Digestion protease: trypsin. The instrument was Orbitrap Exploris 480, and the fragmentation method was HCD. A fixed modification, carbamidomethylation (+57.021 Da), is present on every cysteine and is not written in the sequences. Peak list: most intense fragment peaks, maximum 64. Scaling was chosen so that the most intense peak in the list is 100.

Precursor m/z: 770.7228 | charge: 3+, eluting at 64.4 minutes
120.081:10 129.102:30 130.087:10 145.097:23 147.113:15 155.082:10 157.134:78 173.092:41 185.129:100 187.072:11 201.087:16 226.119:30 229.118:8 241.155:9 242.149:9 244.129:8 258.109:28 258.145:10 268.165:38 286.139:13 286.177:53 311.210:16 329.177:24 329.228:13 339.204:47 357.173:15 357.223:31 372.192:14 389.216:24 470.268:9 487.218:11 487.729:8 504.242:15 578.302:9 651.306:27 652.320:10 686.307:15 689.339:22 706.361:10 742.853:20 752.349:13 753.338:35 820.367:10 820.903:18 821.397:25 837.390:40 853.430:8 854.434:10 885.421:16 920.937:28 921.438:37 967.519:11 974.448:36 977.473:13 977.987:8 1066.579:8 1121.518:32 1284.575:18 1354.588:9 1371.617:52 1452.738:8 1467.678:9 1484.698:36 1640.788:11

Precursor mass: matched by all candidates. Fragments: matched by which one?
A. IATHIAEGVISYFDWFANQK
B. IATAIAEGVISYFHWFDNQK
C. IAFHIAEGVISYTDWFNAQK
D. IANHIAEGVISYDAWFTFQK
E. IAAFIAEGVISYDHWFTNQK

IATAIAEGVISYFHWFDNQK, labeled B. Matched b and y ions by option: 4 for A, 20 for B, 2 for C, 4 for D and 3 for E.

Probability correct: 99%
Annotation: imm(F) at 120.081 | y1-H2O+ at 129.102 | y1-NH3+ at 130.087 | int(AT-CO) at 145.097 | y1+ at 147.113 | int(AT-H2O) at 155.082 | a2+ at 157.134 | int(AT) at 173.092 | b2+ at 185.129 | int(EG) at 187.072 | int(AE) at 201.087 | int(ATA-H2O) at 226.119 | int(ATA) at 244.129 | int(AEG) at 258.109 | y2-NH3+ at 258.145 | b3-H2O+ at 268.165 | int(EGV) at 286.139 | b3+ at 286.177 | b4-H2O+ at 339.204 | y3-NH3+ at 372.192 | y3+ at 389.216 | y4-NH3+ at 487.218 | y7++ at 487.729 | y4+ at 504.242 | y5+ at 651.306 | y10++ at 686.307 | y11++ at 742.853 | y6-NH3+ at 820.367 | y13++ at 820.903 | y6+ at 837.390 | y14++ at 885.421 | y15++ at 920.937 | y15++ iso1 at 921.438 | y7+ at 974.448 | y16++ at 977.473 | y8+ at 1121.518 | y9+ at 1284.575 | y10-NH3+ at 1354.588 | y10+ at 1371.617 | y11-NH3+ at 1467.678 | y11+ at 1484.698 | y13+ at 1640.788